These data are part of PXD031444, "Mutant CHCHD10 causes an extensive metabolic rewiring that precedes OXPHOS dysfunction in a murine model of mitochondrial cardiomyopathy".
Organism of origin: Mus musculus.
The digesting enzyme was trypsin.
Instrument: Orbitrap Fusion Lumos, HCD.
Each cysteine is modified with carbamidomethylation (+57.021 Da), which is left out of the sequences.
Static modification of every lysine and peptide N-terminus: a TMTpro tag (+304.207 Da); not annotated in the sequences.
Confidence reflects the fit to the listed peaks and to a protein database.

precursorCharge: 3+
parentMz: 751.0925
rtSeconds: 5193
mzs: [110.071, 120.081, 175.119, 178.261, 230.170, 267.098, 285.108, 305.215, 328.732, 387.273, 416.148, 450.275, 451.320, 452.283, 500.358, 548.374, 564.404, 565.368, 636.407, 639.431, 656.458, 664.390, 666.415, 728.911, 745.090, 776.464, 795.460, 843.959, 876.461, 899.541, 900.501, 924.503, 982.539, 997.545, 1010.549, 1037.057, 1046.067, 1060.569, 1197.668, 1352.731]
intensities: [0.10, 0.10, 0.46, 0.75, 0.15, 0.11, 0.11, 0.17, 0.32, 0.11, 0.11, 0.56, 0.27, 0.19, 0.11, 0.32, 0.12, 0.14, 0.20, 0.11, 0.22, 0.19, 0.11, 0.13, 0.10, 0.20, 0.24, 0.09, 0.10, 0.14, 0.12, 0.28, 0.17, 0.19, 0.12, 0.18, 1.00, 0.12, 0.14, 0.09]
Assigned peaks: imm. F at 120.081, y1 at 175.119, tag ion at 305.215, y5 2+ at 328.732, y3 at 387.273, y7 2+ at 450.275, b1 at 452.283, y4 at 500.358, b2 at 565.368, y5-NH3 at 639.431, y5 at 656.458, y11 2+ at 664.390, b3 at 666.415, y12 2+ at 728.911, prec-H2O 3+ at 745.090, b4 at 795.460, y14 2+ at 843.959, b12 2+ at 876.461, y7 at 899.541, y15 2+ at 900.501, b5 at 924.503, b14 2+ at 982.539, y8-NH3 at 997.545, y10-NH3 at 1197.668, b9 at 1352.731
Shortlist:
- FLTEELSLDQDRIVIR, 99%
PTMs: only the fixed ones | Molecular formula: C94[13C]7H168N24[15N]2O31 | Mass error: +0.5 ppm | Share of listed intensity explained: 54% | Cleavages seen: 11 of 15 | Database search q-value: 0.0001